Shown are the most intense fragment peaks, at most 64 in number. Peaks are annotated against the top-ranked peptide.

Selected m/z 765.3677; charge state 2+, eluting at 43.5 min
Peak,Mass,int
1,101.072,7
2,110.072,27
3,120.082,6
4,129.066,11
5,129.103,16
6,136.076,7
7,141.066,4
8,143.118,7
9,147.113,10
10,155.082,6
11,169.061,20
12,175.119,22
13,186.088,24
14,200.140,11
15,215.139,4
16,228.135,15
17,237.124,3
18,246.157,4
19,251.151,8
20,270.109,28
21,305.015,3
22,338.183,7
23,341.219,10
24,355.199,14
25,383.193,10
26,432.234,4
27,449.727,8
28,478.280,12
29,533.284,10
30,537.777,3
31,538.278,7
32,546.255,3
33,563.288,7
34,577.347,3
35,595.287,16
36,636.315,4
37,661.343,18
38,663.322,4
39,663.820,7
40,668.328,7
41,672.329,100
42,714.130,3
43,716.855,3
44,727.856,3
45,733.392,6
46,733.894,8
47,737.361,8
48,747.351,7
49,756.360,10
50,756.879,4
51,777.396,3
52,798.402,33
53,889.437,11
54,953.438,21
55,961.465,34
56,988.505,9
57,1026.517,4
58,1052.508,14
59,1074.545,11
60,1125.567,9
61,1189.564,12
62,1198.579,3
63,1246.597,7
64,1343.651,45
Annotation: y1+ +R = 175.119, y2+ +A = 246.157, y3+ +W = 432.234, y4+ +T = 533.284, y5+ +Q = 661.343, y6+ +H = 798.402, y7+ +Y = 961.465, y8+ +I = 1074.545, y8++ = 537.777, y9++ +D = 595.287, y10+ +G = 1246.597, y11+ +P = 1343.651, y11++ = 672.329, b2+ +GQ = 186.088, y11-H2O++ = 663.322, y11-NH3++ = 663.820, b2-NH3+ = 169.061, p-NH3++ = 756.360, internal PG = 155.082, internal PGD = 270.109, internal PGDI = 383.193, internal PGDIY = 546.255, imm. Q = 101.072, imm. H = 110.072, imm. Y = 136.076, y8++ 13C = 538.278
ID: GQPGDIYHQTWAR via the M+1 peak
Reliability: strong
Modified residues: none | Calculated monoisotopic mass: 1527.7219 Da | Organism: Homo sapiens | Order not fixed by the main ion series: G1-Q2

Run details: Organism(s): Homo sapiens. Conditions of this sample: material: kidney tissue; method: LC-MS/MS, Q Exactive HF. Proteins were proteolysed with trypsin. How were the ions fragmented? By HCD.